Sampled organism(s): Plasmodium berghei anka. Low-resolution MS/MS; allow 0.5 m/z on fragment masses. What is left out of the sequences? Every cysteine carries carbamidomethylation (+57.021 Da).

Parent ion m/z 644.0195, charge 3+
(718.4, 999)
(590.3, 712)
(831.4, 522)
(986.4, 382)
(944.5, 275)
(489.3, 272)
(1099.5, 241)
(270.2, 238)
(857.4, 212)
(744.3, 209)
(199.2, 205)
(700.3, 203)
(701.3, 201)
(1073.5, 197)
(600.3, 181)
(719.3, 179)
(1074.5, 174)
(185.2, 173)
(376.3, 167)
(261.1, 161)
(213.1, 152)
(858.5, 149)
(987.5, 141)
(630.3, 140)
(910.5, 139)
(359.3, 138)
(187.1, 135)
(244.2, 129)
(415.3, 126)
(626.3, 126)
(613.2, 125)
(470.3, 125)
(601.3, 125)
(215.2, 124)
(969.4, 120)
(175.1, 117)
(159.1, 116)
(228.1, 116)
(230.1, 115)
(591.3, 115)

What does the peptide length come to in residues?
16 amino acid residues.

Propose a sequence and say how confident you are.
IDKLCNIEIIQTINSR, probability 99%

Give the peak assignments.
y1 = 175.1; y2-H2O = 244.2; y3 = 376.3; b4 = 470.3; y4 = 489.3; y5 = 590.3; y5 M+1 = 591.3; b5-NH3 = 613.2; b5 = 630.3; y6-H2O = 700.3; y6 = 718.4; y6 M+1 = 719.3; b6 = 744.3; y7 = 831.4; b7 = 857.4; b7 M+1 = 858.5; y8 = 944.5; b8-NH3 = 969.4; b8 = 986.4; b8 M+1 = 987.5; y9 = 1073.5; b9 = 1099.5

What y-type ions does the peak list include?
y1, y3, y4, y5, y6, y7, y8 and y9.

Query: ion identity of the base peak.
m/z 718.4, ion y6, the last 6 residues (QTINSR), charge 1+.